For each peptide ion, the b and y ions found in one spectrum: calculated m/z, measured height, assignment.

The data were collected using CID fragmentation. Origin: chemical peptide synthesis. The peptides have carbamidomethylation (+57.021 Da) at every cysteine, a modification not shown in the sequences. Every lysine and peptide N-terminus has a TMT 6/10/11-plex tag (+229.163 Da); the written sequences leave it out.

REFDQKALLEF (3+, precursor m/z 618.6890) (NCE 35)
-----
258.161:5 (b2 2+)
331.695:5 (b3 2+)
389.208:100 (b4 2+)
453.238:5 (b5 2+)
515.314:5 (b2)
521.297:95 (y4)
539.329:5 (y7 2+)
596.842:3 (y8 2+)
631.867:11 (b6 2+)
667.385:21 (b7 2+)
670.377:5 (y9 2+)
723.927:47 (b8 2+)
777.409:11 (b4)
780.469:45 (b9 2+)
844.990:39 (b10 2+)
1077.651:21 (y7)
-----

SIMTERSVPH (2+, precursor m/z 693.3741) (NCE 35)
-----
253.130:34 (y2)
317.202:17 (b1)
352.198:1 (y3)
413.214:1 (y7 2+)
430.286:21 (b2)
439.230:4 (y4)
474.263:34 (b6 2+)
517.779:52 (b7 2+)
561.327:24 (b3)
567.313:81 (b8 2+)
595.331:39 (y5)
615.839:100 (b9 2+)
662.374:72 (b4)
724.374:6 (y6)
791.417:31 (b5)
825.421:26 (y7)
947.518:13 (b6)
956.462:39 (y8)
1034.550:11 (b7)
1069.546:25 (y9)
1133.619:88 (b8)
1230.671:41 (b9)
-----

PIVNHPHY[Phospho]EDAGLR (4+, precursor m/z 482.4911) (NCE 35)
-----
175.119:8 (y1)
208.634:2 (y4 2+)
266.148:3 (y5 2+)
288.203:6 (y2)
327.223:6 (b1)
330.669:1 (y6 2+)
342.201:7 (b7 3+)
345.224:51 (y3)
347.478:2 (y8 3+)
379.829:1 (y9 3+)
395.742:28 (b5 2+)
416.262:37 (y4)
423.211:12 (b8 3+)
425.515:15 (y10 3+)
440.307:30 (b2)
444.269:5 (b6 2+)
452.184:21 (y7 2+)
463.530:24 (y11 3+)
466.225:38 (b9 3+)
496.552:3 (y12 3+)
504.568:100 (b10 3+)
512.798:18 (b7 2+)
520.714:6 (y8 2+)
528.247:13 (b11 3+)
531.289:26 (y5)
534.247:2 (y13 3+)
539.375:14 (b3)
547.254:7 (b12 3+)
569.240:94 (y9 2+)
584.948:2 (b13 3+)
634.313:6 (b8 2+)
637.769:6 (y10 2+)
653.418:30 (b4)
660.331:7 (y6)
694.791:22 (y11 2+)
698.834:10 (b9 2+)
744.325:4 (y12 2+)
756.348:24 (b10 2+)
790.477:3 (b5)
791.866:4 (b11 2+)
820.377:6 (b12 2+)
903.361:5 (y7)
1040.420:2 (y8)
1137.472:1 (y9)
-----

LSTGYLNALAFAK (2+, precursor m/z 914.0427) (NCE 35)
-----
343.254:23 (b1)
376.276:100 (y1)
430.286:15 (b2)
447.313:25 (y2)
482.295:4 (y7 2+)
531.334:17 (b3)
538.837:4 (y8 2+)
588.355:29 (b4)
594.381:25 (y3)
620.369:21 (y9 2+)
665.418:46 (y4)
699.403:56 (y11 2+)
742.919:23 (y12 2+)
751.419:46 (b5)
778.502:92 (y5)
849.540:88 (y6)
864.503:90 (b6)
963.582:40 (y7)
978.546:35 (b7)
1049.583:31 (b8)
1076.667:25 (y8)
1162.667:35 (b9)
1233.704:31 (b10)
1239.730:8 (y9)
1296.751:15 (y10)
1380.772:17 (b11)
1397.799:12 (y11)
1451.810:29 (b12)
1484.831:29 (y12)
-----

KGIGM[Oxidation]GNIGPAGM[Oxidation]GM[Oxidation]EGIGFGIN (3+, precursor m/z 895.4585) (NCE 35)
-----
379.270:1 (b3 2+)
450.235:1 (y4)
481.299:1 (b5 2+)
507.256:8 (y5)
566.831:13 (b7 2+)
620.340:3 (y6)
623.373:29 (b8 2+)
651.884:12 (b9 2+)
677.362:3 (y7)
700.410:1 (b10 2+)
735.929:33 (b11 2+)
764.440:6 (b12 2+)
806.404:4 (y8)
814.555:11 (b4)
837.957:14 (b13 2+)
866.468:4 (b14 2+)
939.986:13 (b15 2+)
1004.507:11 (b16 2+)
1010.461:5 (y10)
1033.018:8 (b17 2+)
1089.560:100 (b18 2+)
1118.070:21 (b19 2+)
1191.605:37 (b20 2+)
1214.518:5 (y12)
1220.115:27 (b21 2+)
1276.657:4 (b22 2+)
1382.608:3 (y14)
1439.629:7 (y15)
-----

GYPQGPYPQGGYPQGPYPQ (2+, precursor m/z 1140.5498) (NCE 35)
-----
504.245:4 (y4)
561.267:11 (y5)
675.366:13 (b4)
732.388:4 (b5)
786.378:58 (y7)
829.441:2 (b6)
949.441:7 (y8)
992.504:62 (b7)
1006.463:11 (y9)
1063.484:16 (y10)
1089.557:4 (b8)
1217.615:38 (b9)
1274.637:16 (b10)
1288.596:31 (y12)
1331.658:9 (b11)
1451.659:2 (y13)
1494.721:100 (b12)
1605.733:9 (y15)
1719.833:20 (b14)
1776.854:9 (b15)
-----

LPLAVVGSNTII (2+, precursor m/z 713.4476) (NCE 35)
-----
343.254:33 (b1)
604.330:33 (y6)
624.428:33 (b4)
703.398:50 (y7)
723.497:83 (b5)
822.565:100 (b6)
1083.641:50 (y11)
1181.709:17 (b10)
-----

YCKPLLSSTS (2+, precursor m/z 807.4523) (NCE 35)
-----
393.234:7 (b1)
553.264:8 (b2)
560.833:72 (b5 2+)
617.375:100 (b6 2+)
660.891:71 (b7 2+)
704.383:55 (y7)
754.931:72 (b9 2+)
910.522:23 (b3)
1061.640:8 (y8)
1120.659:10 (b5)
1221.671:13 (y9)
1233.743:5 (b6)
1320.775:2 (b7)
-----

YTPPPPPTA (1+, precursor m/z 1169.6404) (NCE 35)
-----
385.208:20 (y4)
393.234:2 (b1)
482.261:55 (y5)
494.281:6 (b2)
579.314:34 (y6)
591.334:1 (b3)
676.366:100 (y7)
688.387:3 (b4)
777.414:8 (y8)
785.440:6 (b5)
882.492:2 (b6)
1080.593:10 (b8)
-----

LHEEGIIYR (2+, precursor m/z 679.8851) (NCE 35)
-----
338.182:6 (y2)
343.254:38 (b1)
369.703:4 (b4 2+)
398.214:20 (b5 2+)
451.266:7 (y3)
454.756:20 (b6 2+)
480.313:25 (b2)
508.762:12 (y8 2+)
511.298:9 (b7 2+)
564.350:4 (y4)
592.829:4 (b8 2+)
609.356:37 (b3)
621.372:58 (y5)
738.398:46 (b4)
750.414:55 (y6)
795.420:13 (b5)
879.457:32 (y7)
908.504:33 (b6)
1016.516:100 (y8)
1021.588:40 (b7)
1184.651:27 (b8)
-----

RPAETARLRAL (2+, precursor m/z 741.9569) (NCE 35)
-----
359.240:6 (y3)
386.271:60 (b1)
472.324:14 (y4)
506.298:4 (b7 2+)
549.325:10 (y10 2+)
554.361:14 (b3)
562.841:6 (b8 2+)
628.425:7 (y5)
640.891:100 (b9 2+)
676.410:73 (b10 2+)
683.404:46 (b4)
699.462:35 (y6)
784.451:6 (b5)
800.510:48 (y7)
855.489:6 (b6)
929.553:4 (y8)
1000.590:2 (y9)
1011.590:10 (b7)
1097.643:91 (y10)
1124.674:5 (b8)
-----

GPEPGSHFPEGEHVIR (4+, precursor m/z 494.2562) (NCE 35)
-----
175.119:3 (y1)
237.470:1 (y6 3+)
262.669:17 (y4 2+)
287.192:6 (b1)
288.203:8 (y2)
327.190:3 (y5 2+)
355.701:31 (y6 2+)
384.244:3 (b2)
387.271:20 (y3)
407.544:17 (y10 3+)
420.222:2 (y7 2+)
436.555:6 (y11 3+)
446.230:17 (b7 2+)
455.562:7 (y12 3+)
468.749:33 (y8 2+)
487.913:100 (y13 3+)
513.287:85 (b3)
519.764:15 (b8 2+)
524.330:16 (y4)
529.918:15 (b13 3+)
530.927:2 (y14 3+)
542.283:29 (y9 2+)
562.941:6 (b14 3+)
563.278:5 (y15 3+)
600.635:3 (b15 3+)
610.812:11 (y10 2+)
632.812:17 (b10 2+)
653.373:2 (y5)
654.328:6 (y11 2+)
661.322:6 (b11 2+)
667.361:6 (b5)
682.839:8 (y12 2+)
710.394:5 (y6)
725.844:21 (b12 2+)
731.365:9 (y13 2+)
754.393:9 (b6)
794.373:1 (b13 2+)
839.437:2 (y7)
891.452:1 (b7)
936.490:7 (y8)
1038.521:2 (b8)
-----

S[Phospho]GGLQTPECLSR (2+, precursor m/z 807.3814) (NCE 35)
-----
262.151:2 (y2)
375.235:2 (y3)
397.169:21 (b1)
431.708:6 (y7 2+)
454.190:2 (b2)
511.211:4 (b3)
535.266:32 (y4)
552.279:1 (y9 2+)
609.301:2 (y11 2+)
624.296:17 (b4)
664.308:4 (y5)
752.354:44 (b5)
761.361:100 (y6)
853.402:5 (b6)
862.409:40 (y7)
990.467:23 (y8)
1079.497:11 (b8)
1103.551:10 (y9)
1160.573:8 (y10)
1217.594:41 (y11)
1239.528:6 (b9)
1352.612:6 (b10)
1439.644:4 (b11)
-----

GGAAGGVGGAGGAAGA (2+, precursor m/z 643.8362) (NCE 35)
-----
218.114:8 (y3)
403.194:15 (y6)
415.250:8 (b3)
474.231:8 (y7)
486.287:19 (b4)
531.252:12 (y8)
543.309:12 (b5)
588.274:54 (y9)
600.330:100 (b6)
687.342:4 (y10)
699.399:69 (b7)
744.363:8 (y11)
756.420:15 (b8)
801.385:19 (y12)
813.442:12 (b9)
872.422:8 (y13)
884.479:42 (b10)
941.500:12 (b11)
998.522:8 (b12)
1069.559:31 (b13)
-----